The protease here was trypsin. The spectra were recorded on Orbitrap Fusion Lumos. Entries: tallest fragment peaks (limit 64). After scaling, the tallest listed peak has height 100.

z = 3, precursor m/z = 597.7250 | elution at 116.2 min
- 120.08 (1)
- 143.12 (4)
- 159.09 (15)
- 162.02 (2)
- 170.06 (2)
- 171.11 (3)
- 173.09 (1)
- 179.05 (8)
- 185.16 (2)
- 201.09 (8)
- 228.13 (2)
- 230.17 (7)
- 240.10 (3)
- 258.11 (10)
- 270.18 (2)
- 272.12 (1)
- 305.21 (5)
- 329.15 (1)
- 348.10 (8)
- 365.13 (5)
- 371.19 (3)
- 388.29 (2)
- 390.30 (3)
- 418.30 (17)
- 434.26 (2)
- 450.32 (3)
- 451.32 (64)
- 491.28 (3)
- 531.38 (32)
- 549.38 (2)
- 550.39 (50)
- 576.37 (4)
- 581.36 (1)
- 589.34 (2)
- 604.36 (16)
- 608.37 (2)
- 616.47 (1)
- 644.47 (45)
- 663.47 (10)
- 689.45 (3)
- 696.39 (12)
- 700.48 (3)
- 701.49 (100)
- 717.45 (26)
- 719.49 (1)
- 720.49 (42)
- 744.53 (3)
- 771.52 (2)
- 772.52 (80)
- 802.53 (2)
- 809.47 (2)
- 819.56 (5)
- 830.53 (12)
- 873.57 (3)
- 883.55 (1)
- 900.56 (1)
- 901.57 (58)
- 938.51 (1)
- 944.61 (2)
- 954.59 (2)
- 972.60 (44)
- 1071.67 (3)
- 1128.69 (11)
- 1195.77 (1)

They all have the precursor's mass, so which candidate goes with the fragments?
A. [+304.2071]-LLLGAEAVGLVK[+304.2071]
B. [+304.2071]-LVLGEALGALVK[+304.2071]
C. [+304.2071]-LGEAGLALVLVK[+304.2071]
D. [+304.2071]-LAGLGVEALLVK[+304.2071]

The answer is A, [+304.2071]-LLLGAEAVGLVK[+304.2071].

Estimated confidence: secure, 99%
Fragment annotation:
- int(LG-CO), 143.12
- int(LG), 171.11
- int(AE-CO), 173.09
- int(AE), 201.09
- int(AVG), 228.13
- int(GAE-H2O), 240.10
- int(GAE), 258.11
- int(VGL), 270.18
- int(AEA), 272.12
- tag ion, 305.21
- int(GAEA), 329.15
- int(LGAE), 371.19
- a1, 390.30
- b1, 418.30
- y1, 451.32
- b2, 531.38
- y2, 550.39
- a3, 616.47
- b3, 644.47
- y3, 663.47
- b4, 701.49
- y4, 720.49
- a5, 744.53
- b5, 772.52
- y5-NH3, 802.53
- y5, 819.56
- y6-NH3, 873.57
- b6-H2O, 883.55
- b6, 901.57
- a7, 944.61
- b7-H2O, 954.59
- b7, 972.60
- b8, 1071.67
- b9, 1128.69